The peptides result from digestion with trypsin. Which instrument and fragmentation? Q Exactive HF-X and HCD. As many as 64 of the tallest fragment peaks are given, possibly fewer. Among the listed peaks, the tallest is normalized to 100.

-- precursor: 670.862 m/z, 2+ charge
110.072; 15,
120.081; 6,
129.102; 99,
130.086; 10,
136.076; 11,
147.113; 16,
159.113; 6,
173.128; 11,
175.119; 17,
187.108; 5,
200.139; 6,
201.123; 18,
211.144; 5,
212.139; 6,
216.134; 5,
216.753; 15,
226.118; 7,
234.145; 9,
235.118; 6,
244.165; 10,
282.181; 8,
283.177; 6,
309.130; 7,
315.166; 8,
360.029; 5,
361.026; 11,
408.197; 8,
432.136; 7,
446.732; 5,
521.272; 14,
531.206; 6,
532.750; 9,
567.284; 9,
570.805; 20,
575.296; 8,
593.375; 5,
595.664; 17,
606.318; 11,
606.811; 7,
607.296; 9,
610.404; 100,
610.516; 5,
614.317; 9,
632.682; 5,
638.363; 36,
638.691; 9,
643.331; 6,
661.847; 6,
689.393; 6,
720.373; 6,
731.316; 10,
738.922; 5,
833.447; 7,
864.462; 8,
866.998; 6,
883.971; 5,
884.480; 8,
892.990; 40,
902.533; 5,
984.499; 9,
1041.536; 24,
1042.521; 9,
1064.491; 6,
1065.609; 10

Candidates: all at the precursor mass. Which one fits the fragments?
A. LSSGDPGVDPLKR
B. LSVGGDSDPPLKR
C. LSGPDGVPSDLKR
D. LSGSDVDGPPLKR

B, peptide LSVGGDSDPPLKR. b and y ions that find a matching peak: 4 for A, 9 for B, 4 for C and 6 for D.

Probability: 99%
Matched peaks: a2 (173.128); y1 (175.119); b2 (201.123); b3-H2O (282.181); y10++ (521.272); y11++ (570.805); b12-NH3++ (575.296); y5-NH3 (593.375); y5 (610.404); y12++ (614.317); p-H2O++ (661.847); b8 (731.316); y9 (984.499); y10 (1041.536)